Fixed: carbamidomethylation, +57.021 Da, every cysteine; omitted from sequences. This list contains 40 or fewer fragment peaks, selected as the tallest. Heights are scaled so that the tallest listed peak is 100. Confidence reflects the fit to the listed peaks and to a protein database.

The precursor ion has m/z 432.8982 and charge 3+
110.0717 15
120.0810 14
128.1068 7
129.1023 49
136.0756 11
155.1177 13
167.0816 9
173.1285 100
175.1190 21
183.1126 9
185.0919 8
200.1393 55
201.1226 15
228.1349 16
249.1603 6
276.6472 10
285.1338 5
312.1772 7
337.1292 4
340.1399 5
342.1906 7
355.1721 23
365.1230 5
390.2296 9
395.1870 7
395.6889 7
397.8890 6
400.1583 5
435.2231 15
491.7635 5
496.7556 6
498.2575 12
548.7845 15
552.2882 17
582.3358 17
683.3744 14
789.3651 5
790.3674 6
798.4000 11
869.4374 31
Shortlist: {"TVNIADGKWHR": "99%"}
Mods: none | Elemental formula: C57H89N19O16 | Precursor mass error: -0.5 ppm | Matched intensity: 58% | Bonds covered: 8 of 10 | Source protein: Collagen alpha-1(XI) chain (COL11A1, P12107) | Measured neutral mass: 1295.673 Da
Matched peaks: 175.1190 y1 | 312.1772 y2 | 498.2575 y3 | 683.3744 y5 | 342.1906 y5^2 | 798.4000 y6 | 869.4374 y7 | 435.2231 y7^2 | 491.7635 y8^2 | 548.7845 y9^2 | 201.1226 b2 | 183.1126 b2-18 | 173.1285 a2 | 200.1393 internal NI-28 | 228.1349 internal NI | 110.0717 imm(H)

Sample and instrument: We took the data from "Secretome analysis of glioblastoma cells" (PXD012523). Taxon: Homo sapiens. The study asks which proteins glioblastoma cells secrete under hypoxia in a PERK-dependent way. Conditioned serum-free media from LN308 cells were collected after 72 h under hypoxia or normoxia, with or without the PERK inhibitor GSK2606414, and analysed by label-free shotgun proteomics. Experimental condition: strain: LN308 glioblastoma cell line; material: conditioned medium (secretome); medium: serum-free DMEM; extract: ethanol-precipitated proteins, tryptic digest. Protein cleavage by trypsin. Acquisition details: instrument Q Exactive, fragmentation HCD.